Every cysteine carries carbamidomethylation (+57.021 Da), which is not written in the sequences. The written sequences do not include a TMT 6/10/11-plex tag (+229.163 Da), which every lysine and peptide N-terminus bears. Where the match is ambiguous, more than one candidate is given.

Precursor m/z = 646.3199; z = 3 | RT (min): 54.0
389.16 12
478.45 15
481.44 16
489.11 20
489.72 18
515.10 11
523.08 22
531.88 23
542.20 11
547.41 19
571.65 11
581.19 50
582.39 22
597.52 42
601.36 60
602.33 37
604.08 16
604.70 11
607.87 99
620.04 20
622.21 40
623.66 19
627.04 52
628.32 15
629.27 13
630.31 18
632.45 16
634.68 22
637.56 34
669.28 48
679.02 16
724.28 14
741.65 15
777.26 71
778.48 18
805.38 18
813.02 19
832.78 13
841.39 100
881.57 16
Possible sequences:
1. WGQPPS(+79.97)PTPVPRPPD: 45%
2. WGQPPSPT(+79.97)PVPRPPD: 35%
Precursor neutral mass: 1935.938 Da
Assignments (best match): 777.26: y7 | 601.36: b3 | 581.19: y5 | 669.28: y12^2 | 531.88: b8-H3PO4^2 | 582.39: y5 13C | 805.38: b12^2 or b13-H3PO4^2 | 679.02: b10^2 | 481.44: b7-H3PO4^2 | 389.16: y7^2

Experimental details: This one is from Homo sapiens. The proteins had been digested by trypsin. Recorded with CID fragmentation (instrument: Orbitrap Fusion Lumos). Fragment masses are of low resolution, good to about 0.5 m/z.